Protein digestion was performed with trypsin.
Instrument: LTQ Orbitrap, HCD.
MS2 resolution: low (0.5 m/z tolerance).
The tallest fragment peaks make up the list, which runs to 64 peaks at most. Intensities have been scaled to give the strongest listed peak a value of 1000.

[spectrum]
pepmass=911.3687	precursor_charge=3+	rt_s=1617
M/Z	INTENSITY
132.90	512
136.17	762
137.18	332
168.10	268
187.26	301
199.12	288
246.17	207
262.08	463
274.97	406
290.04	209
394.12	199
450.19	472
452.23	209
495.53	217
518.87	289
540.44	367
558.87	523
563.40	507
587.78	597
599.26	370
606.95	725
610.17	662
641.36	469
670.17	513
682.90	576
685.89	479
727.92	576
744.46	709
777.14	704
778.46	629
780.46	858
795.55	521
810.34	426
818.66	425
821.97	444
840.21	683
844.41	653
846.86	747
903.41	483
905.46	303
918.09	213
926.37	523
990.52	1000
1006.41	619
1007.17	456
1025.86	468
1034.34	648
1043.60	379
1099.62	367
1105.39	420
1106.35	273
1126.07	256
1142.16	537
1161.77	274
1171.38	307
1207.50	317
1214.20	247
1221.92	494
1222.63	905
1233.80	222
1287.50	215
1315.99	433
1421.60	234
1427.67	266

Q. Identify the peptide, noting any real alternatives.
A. C(cam)EC(cam)SESEYKPTQQDSC(cam)SPSPEAR
Estimated probability: 99%

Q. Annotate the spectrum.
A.
246.17 → y2
903.41 → y8
452.23 → y8^2+
495.53 → y9^2+
1105.39 → y10
1233.80 → y11
780.46 → y14^2+
844.41 → y15^2+
563.40 → y15^3+
926.37 → y16^2+
1034.34 → y18^2+
1142.16 → y20^2+
1221.92 → y21^2+
290.04 → b2
450.19 → b3
132.90 → a1
262.08 → a2
990.52 → y9 or y17^2+
905.46 → p-18^3+
136.17 → Imm-Y
1106.35 → y10 iso1

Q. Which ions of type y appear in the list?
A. y2, y8, y9, y10, y11, y14, y15, y16, y18, y20 and y21.

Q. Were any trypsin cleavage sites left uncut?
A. Missed sites: 0.